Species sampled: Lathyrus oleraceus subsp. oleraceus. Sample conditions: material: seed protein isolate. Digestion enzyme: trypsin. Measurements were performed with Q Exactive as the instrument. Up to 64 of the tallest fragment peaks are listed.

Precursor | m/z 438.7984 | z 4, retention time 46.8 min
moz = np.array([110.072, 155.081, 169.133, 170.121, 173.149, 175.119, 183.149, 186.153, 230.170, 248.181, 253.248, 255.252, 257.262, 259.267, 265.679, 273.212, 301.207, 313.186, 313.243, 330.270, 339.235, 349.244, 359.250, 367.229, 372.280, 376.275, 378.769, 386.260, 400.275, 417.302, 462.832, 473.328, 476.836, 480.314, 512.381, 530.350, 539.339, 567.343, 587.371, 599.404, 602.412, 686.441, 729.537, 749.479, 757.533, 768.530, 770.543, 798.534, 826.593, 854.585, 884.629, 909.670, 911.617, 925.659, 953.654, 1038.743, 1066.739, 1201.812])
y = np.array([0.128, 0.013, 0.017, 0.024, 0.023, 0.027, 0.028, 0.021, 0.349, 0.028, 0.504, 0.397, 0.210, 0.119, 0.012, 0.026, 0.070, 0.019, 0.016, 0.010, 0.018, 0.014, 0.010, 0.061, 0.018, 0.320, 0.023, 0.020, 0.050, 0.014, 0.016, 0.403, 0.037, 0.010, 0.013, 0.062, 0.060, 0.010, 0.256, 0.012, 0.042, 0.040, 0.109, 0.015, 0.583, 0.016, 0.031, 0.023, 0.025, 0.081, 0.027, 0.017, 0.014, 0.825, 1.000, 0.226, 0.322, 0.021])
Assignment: (+229.16)-AVK(+229.16)PVIVGGPK(+229.16) (70%) / (+229.16)-AVK(+229.16)PVLVGGPK(+229.16) (30%)
The sequence fits with Ile and with Leu.
Precursor neutral mass: 1751.164 Da
Peak assignments (first sequence):
internal GP: 155.081
cleaved tag: 230.170
y3^2: 265.679
a1: 273.212
b1: 301.207
y1-17: 359.250
a2: 372.280
y1: 376.275
b2: 400.275
y2: 473.328
y3: 530.350
y4: 587.371
y5: 686.441
a3: 729.537
b3: 757.533
a4: 826.593
b4: 854.585
a5: 925.659
b5: 953.654
a6: 1038.743
b6: 1066.739